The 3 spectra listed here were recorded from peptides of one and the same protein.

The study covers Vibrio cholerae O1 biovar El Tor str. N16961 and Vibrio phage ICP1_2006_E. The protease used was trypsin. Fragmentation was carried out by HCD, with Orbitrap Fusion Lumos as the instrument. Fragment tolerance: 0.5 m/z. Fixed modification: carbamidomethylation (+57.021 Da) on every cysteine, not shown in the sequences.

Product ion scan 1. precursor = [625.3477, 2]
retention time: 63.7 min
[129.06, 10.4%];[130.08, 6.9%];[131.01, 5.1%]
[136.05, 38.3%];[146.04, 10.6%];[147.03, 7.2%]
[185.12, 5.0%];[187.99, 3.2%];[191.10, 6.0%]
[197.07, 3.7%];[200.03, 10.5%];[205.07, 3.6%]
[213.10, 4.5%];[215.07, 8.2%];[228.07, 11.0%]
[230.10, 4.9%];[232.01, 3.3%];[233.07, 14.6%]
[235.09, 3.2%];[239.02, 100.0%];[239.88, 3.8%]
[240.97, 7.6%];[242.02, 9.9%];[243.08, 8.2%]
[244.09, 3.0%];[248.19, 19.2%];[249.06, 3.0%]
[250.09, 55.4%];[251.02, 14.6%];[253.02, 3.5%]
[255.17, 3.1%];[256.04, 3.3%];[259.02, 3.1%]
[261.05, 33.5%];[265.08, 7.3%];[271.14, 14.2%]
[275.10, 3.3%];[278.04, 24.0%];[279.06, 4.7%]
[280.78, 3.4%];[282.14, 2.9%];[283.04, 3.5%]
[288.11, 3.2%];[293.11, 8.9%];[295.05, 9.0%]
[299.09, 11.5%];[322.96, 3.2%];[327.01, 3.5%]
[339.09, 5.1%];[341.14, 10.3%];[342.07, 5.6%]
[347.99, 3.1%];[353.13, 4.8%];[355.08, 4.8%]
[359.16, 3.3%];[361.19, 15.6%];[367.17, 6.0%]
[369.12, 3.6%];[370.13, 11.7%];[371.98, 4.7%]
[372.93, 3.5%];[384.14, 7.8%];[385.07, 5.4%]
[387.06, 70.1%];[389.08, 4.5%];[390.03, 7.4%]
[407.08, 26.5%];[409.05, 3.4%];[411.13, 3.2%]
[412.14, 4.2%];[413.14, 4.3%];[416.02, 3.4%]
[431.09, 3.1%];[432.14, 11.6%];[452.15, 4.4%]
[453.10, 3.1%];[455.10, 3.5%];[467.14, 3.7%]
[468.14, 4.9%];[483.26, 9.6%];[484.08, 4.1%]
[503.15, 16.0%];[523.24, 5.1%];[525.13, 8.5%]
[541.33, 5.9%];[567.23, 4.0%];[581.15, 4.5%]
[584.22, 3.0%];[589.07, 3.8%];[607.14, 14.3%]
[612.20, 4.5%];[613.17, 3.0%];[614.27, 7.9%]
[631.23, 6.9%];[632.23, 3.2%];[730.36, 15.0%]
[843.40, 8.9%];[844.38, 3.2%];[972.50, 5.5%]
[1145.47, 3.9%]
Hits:
1) NYEIVQAAITK - secure, 99%
Fragment matches: 129.06 -> y1-H2O, 136.05 -> immonium Y, 147.03 -> y1, 230.10 -> y2-H2O, 248.19 -> y2, 250.09 -> a2, 261.05 -> b2-NH3, 278.04 -> b2, 361.19 -> y3, 389.08 -> b3-H2O, 390.03 -> b3-NH3, 407.08 -> b3, 432.14 -> y4, 503.15 -> b4-NH3, 614.27 -> y6-NH3, 631.23 -> y6, 632.23 -> y6 M+1, 730.36 -> y7, 843.40 -> y8, 844.38 -> y8 M+1, 972.50 -> y9

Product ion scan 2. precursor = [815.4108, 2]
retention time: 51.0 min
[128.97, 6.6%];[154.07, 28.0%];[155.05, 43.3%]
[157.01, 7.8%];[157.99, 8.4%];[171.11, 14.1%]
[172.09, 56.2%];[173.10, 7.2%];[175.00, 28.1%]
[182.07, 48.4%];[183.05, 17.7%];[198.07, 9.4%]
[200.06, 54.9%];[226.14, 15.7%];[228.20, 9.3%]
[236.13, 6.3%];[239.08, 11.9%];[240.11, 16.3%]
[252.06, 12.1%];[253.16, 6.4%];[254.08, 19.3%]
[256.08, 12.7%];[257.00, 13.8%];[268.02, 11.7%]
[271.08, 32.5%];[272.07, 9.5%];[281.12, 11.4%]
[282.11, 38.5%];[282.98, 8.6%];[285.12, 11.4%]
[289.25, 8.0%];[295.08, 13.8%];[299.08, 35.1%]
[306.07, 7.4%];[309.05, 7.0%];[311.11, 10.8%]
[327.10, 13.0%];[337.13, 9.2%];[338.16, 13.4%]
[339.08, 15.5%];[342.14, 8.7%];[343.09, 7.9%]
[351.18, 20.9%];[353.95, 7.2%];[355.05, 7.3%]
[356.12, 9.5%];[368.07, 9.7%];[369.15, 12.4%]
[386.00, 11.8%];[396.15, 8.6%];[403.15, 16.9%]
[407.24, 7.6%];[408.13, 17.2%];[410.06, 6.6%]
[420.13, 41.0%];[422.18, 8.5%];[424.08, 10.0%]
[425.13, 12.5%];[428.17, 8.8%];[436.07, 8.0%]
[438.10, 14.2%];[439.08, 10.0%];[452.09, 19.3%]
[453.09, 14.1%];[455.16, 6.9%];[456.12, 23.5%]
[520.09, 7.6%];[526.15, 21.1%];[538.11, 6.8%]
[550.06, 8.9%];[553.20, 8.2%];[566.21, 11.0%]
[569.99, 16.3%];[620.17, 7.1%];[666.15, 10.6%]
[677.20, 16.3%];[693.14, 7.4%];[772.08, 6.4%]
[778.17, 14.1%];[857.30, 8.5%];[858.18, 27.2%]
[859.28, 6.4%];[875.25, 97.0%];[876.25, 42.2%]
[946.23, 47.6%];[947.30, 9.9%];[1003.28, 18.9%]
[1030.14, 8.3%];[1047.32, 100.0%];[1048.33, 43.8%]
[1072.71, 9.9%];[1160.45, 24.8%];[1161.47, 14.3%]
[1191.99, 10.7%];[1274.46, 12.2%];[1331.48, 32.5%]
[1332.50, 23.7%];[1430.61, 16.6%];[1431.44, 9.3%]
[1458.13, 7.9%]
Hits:
1) QAVGNITAPTGAENMR - secure, 99%
Fragment matches: 157.01 -> y1-H2O, 157.99 -> y1-NH3, 172.09 -> a2, 175.00 -> y1, 182.07 -> b2-H2O, 200.06 -> b2, 271.08 -> a3, 281.12 -> b3-H2O, 282.11 -> b3-NH3, 299.08 -> b3, 306.07 -> y2, 338.16 -> b4-H2O, 339.08 -> b4-NH3, 356.12 -> b4, 420.13 -> y3, 438.10 -> y8++, 452.09 -> b5-H2O, 566.21 -> b6-NH3, 620.17 -> y5, 666.15 -> b7-H2O or y13++, 677.20 -> y6, 778.17 -> y7, 857.30 -> y8-H2O, 875.25 -> y8, 876.25 -> y8 M+1, 946.23 -> y9, 947.30 -> y9 M+1, 1047.32 -> y10, 1048.33 -> y10 M+1, 1160.45 -> y11, 1161.47 -> y11 M+1, 1274.46 -> y12, 1331.48 -> y13, 1332.50 -> y13 M+1, 1430.61 -> y14, 1431.44 -> y14 M+1

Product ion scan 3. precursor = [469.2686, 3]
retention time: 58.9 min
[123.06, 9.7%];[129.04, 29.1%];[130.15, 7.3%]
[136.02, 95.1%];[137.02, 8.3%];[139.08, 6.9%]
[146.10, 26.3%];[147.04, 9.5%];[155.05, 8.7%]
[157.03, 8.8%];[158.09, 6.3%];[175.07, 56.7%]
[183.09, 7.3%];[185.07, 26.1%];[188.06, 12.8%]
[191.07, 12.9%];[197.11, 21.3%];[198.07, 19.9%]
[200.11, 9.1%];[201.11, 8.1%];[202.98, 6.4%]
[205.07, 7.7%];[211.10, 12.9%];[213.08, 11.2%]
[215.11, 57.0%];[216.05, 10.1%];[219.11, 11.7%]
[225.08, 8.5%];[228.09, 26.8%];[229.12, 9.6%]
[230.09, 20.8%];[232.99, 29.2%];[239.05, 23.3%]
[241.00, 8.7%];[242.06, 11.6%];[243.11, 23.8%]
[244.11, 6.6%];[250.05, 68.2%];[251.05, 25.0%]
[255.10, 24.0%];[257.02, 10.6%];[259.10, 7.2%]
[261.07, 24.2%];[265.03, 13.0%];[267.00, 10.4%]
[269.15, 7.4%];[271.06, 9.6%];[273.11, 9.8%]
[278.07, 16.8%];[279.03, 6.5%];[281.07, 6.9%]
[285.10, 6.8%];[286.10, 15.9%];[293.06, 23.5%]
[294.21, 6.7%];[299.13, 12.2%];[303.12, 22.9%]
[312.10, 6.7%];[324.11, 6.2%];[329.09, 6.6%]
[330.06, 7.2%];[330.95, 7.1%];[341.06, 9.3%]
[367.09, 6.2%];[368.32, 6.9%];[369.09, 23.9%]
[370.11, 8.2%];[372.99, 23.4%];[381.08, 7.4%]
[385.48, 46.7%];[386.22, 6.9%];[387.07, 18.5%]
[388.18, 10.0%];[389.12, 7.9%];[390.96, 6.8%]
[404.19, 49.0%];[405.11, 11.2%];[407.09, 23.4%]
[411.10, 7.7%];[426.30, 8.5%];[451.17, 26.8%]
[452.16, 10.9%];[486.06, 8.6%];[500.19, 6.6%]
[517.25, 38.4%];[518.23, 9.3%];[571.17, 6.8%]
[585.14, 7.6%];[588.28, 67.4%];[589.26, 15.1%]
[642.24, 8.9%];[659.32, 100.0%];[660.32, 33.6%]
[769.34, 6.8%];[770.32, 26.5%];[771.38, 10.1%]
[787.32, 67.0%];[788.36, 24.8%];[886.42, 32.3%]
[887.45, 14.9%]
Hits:
1) NYEIVQAAITKR - secure, 99%
Fragment matches: 136.02 -> immonium Y, 157.03 -> y1-H2O, 175.07 -> y1, 250.05 -> a2, 259.10 -> y4++, 278.07 -> b2, 285.10 -> y2-H2O, 286.10 -> y2-NH3, 303.12 -> y2, 330.06 -> y6++, 404.19 -> y3, 405.11 -> y3 M+1, 407.09 -> b3, 517.25 -> y4, 518.23 -> y4 M+1, 588.28 -> y5, 589.26 -> y5 M+1, 659.32 -> y6, 660.32 -> y6 M+1, 769.34 -> y7-H2O, 787.32 -> y7, 788.36 -> y7 M+1, 886.42 -> y8, 887.45 -> y8 M+1

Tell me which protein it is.
Uncharacterized protein ORF81 (ORF81, F1D1A3, Vibrio phage).

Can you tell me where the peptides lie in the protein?
NYEIVQAAITK (62-72), NYEIVQAAITKR (62-73), QAVGNITAPTGAENMR (109-124).

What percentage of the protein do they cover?
Together they cover 28 out of 342 residues (8%).